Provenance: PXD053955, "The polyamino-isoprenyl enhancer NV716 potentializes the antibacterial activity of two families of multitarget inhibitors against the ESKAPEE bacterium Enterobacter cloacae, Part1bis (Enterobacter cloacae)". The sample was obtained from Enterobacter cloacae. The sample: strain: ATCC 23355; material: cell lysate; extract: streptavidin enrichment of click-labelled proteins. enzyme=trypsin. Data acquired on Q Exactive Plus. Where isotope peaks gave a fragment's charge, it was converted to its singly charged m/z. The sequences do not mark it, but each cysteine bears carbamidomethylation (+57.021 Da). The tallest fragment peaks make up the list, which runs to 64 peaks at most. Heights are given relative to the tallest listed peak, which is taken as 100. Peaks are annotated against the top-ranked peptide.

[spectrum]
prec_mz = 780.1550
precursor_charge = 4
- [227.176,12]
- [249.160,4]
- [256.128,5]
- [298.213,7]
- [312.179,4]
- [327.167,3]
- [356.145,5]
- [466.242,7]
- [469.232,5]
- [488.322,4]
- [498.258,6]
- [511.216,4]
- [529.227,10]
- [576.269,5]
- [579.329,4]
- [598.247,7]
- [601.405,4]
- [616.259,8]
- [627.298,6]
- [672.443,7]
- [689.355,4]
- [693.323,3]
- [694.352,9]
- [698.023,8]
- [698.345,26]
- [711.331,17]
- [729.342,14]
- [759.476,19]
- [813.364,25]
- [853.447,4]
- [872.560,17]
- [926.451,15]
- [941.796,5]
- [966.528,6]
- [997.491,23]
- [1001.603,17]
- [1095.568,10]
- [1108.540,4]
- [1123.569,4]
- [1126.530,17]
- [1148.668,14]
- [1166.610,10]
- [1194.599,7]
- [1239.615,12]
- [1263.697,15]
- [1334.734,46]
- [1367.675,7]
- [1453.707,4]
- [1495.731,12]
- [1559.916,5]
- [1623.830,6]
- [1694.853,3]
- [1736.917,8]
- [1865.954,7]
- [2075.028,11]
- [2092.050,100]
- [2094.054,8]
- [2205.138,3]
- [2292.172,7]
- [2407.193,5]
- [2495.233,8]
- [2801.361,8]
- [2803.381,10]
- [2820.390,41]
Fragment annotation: 312.179 [y2] | 498.258 [y3] | 627.298 [y4] | 698.345 [y5] | 813.364 [y6] | 926.451 [y7] | 997.491 [y8] | 1126.530 [y9] | 1239.615 [y10] | 1367.675 [y11] | 1495.731 [y12] | 1623.830 [y13] | 1736.917 [y14] | 1865.954 [y15] | 2092.050 [y17] | 698.023 [y17+++] | 2205.138 [y18] | 2292.172 [y19] | 2407.193 [y20] | 2820.390 [y25] | 298.213 [b3] | 2075.028 [y17-NH3] | 2803.381 [y25-NH3] | 256.128 [internal-PGT] | 327.167 [internal-PGTA] | 356.145 [internal-PEE] | 469.232 [internal-IPEE] | 529.227 [internal-PGTASD]
Candidate sequences: {"LALPGTASDSIPEEIKQQLEALDAEWHR": 0.99}
Theoretical neutral mass: 3116.5778 Da | Error: +4.2 ppm | Explained intensity: 55% | Bond coverage: 19 of 27 | Protein: ATPase RavA (ravA, A0A7H8UB54) | Order not shown by the fragments: L1-L3, P4-S8, P12-E13, H27-R28